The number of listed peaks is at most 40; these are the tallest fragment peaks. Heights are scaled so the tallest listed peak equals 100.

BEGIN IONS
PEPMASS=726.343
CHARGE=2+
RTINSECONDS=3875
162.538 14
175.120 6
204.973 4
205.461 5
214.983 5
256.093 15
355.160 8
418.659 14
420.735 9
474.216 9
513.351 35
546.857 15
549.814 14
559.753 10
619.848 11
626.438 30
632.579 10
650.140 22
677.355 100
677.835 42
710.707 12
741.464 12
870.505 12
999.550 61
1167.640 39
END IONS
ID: DAS[Phospho]VEEDLPLKR
Confidence in the match: almost certain, 99%
PTMs: phosphorylation on S3
Matched intensity: 67%
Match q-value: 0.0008
Measured neutral mass: 1450.671 Da
Residues the ladder does not order: D1-S3, P9-K11
Peaks accounted for: 677.36: parent-H3PO4 2+, 999.55: y8, 1167.64: y10-H3PO4, 513.35: y4, 626.44: y5, 256.09: b3-H3PO4, 549.81: y9 2+, 870.51: y7, 741.46: y6, 619.85: y11-H3PO4 2+, 355.16: b4-H3PO4, 175.12: y1

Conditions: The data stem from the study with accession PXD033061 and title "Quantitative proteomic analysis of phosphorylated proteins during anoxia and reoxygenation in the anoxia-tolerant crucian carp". Sample: Carassius carassius. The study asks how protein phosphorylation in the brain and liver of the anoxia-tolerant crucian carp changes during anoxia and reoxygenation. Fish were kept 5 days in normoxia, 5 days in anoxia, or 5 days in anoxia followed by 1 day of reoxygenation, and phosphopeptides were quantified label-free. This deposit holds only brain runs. Recorded for this sample: material: brain; extract: phosphopeptides (TiO2 enrichment). Peptides were produced with trypsin as the protease. Run on Q Exactive.